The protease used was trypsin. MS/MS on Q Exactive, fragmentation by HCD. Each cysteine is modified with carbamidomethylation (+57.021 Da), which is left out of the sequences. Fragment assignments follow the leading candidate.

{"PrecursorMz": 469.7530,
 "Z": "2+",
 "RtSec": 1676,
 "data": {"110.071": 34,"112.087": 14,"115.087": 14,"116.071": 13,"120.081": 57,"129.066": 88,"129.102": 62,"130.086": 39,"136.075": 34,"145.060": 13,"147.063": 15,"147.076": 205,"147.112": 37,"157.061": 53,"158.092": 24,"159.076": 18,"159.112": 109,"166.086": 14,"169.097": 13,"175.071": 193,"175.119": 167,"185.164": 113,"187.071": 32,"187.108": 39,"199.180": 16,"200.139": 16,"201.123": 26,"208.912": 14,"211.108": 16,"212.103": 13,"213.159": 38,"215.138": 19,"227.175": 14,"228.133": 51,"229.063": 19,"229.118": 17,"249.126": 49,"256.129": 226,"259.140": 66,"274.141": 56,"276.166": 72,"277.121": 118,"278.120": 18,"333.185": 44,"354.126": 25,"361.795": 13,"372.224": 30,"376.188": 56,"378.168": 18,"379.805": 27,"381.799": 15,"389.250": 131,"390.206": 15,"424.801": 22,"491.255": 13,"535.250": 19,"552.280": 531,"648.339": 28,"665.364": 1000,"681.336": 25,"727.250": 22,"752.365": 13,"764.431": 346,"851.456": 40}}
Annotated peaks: y1 at 175.119, y2 at 276.166, y3 at 389.250, y4 at 552.280, y5 at 665.364, y5^2 at 333.185, y6 at 764.431, y7 at 851.456, b2 at 175.071, b3 at 274.141, y1-17 at 158.092, y2-17 at 259.140, y3-17 at 372.224, y4-17 at 535.250, y5-17 at 648.339, b2-18 at 157.061, b3-18 at 256.129, a2 at 147.076, internal-SV-28 at 159.112, internal-SV-18 at 169.097, internal-VL-28 at 185.164, internal-SV at 187.108, internal-VL at 213.159, internal-IT at 215.138, internal-LM[Dioxidation]-28 at 249.126, internal-LM[Dioxidation] at 277.121, internal-VLM[Dioxidation] at 376.188, internal-M[Dioxidation]IT at 378.168, internal-LM[Dioxidation]I at 390.206, internal-LM[Dioxidation]IT at 491.255, Imm-R-17 at 112.087
What it could be:
#1 SSVLM[Dioxidation]ITR	fairly high
Modified residues: dioxidation on M5
Precursor mass error: +1.3 ppm
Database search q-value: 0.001
Precursor neutral mass: 937.491 Da
Order not shown by the fragments: none